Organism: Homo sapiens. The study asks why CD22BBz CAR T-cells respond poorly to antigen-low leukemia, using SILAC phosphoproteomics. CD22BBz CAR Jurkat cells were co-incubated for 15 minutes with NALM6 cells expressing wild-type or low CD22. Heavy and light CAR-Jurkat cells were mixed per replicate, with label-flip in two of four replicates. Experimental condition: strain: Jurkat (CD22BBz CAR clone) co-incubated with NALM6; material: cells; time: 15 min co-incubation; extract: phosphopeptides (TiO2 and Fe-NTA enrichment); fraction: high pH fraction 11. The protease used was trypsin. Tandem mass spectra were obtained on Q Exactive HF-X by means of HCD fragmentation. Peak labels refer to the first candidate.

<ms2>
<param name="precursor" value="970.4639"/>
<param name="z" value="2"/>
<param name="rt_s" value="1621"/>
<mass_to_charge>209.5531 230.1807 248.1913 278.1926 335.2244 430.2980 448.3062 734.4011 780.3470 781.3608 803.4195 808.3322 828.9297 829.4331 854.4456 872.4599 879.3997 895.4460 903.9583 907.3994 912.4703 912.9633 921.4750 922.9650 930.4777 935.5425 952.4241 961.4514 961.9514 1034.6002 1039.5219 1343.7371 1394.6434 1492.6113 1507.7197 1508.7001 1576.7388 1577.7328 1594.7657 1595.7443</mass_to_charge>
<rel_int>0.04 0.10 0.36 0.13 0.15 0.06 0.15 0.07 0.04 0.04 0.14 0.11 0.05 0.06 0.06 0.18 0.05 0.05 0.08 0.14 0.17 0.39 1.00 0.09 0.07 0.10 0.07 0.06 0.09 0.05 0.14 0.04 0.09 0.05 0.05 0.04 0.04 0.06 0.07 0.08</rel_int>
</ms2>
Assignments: 248.19 = y2; 335.22 = y3; 448.31 = y4; 734.40 = y7; 808.33 = b8; 907.40 = b9; 1039.52 = b10; 1492.61 = b14; 230.18 = y2-H2O; 430.30 = y4-H2O; 803.42 = y8-H3PO4; 935.54 = y9-H3PO4; 1034.60 = y10-H3PO4; 828.93 = y16-H3PO4^2; 1394.64 = b14-H3PO4; 1507.72 = b15-H3PO4; 1594.77 = b16-H3PO4; 921.48 = parent-H3PO4^2; 961.45 = parent-H2O^2; 961.95 = parent-NH3^2; 829.43 = y16-H3PO4^2 13C
Suggested sequence: ANGQENGHVK[+4.0251]S[+79.9663]NGDLSPK[+4.0251] 0.90
Theoretical neutral mass: 1938.9036 Da
Mass error: +4.9 ppm
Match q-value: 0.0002
Protein: MARCKS-related protein (MARCKSL1, P49006)
Protein positions: 26-43
Protein's organism: Homo sapiens